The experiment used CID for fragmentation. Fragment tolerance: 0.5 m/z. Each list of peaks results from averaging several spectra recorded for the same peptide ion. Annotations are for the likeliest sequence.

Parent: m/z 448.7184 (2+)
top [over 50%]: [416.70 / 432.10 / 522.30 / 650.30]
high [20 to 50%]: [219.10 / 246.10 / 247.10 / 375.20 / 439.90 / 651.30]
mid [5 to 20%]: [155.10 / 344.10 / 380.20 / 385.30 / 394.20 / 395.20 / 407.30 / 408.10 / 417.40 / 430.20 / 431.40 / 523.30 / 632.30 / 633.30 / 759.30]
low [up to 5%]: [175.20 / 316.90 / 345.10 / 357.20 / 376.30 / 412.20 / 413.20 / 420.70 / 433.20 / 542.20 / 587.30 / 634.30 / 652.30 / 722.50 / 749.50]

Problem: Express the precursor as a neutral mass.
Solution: The m/z less the proton mass (1.00728), all multiplied by 2, is 895.422 Da.

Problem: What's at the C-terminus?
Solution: R = arginine.

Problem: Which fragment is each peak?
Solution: 175.20 [y1]; 219.10 [a2]; 246.10 [y2]; 247.10 [b2]; 375.20 [y3 or b3]; 439.90 [precursor-H2O++]; 522.30 [y4]; 523.30 [y4 iso1]; 632.30 [y5-H2O]; 650.30 [y5]; 749.50 [y6]

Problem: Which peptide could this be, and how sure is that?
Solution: M[Oxidation]VQFEAR, confident, 99%

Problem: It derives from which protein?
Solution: DNA-directed RNA polymerases I, II, and III subunit RPABC4 (rpc10, P48011), residues 57 to 63.

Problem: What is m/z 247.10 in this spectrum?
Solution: That peak, m/z 247.10, is b2: the first 2 residues (MV), charge 1+.

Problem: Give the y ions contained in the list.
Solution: y1, y2, y4, y5 and y6.